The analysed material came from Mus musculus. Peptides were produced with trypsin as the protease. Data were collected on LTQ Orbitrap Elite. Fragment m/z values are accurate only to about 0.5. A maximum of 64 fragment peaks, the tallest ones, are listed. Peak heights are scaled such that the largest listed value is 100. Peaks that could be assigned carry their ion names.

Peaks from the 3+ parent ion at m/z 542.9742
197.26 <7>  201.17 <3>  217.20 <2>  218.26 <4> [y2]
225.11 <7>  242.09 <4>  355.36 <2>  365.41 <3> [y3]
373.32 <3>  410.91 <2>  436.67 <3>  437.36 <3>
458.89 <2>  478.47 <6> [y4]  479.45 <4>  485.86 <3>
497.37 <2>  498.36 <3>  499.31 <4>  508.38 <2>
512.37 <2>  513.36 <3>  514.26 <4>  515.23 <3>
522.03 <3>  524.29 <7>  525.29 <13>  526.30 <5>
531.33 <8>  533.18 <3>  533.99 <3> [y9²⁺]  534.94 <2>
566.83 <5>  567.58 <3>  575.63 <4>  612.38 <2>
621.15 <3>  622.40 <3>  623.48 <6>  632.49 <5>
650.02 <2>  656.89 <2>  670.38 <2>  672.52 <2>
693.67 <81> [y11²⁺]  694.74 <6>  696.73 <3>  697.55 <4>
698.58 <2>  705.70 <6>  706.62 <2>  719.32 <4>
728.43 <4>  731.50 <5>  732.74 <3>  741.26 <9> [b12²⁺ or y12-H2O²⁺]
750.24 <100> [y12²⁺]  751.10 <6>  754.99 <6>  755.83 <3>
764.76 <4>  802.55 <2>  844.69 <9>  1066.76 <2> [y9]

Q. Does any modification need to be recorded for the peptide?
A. Negative.

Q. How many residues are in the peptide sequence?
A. 13 residues in total.

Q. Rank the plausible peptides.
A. KLYRPFQSELFAK
Probability correct: 0.99

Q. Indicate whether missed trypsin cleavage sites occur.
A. 1, after K1.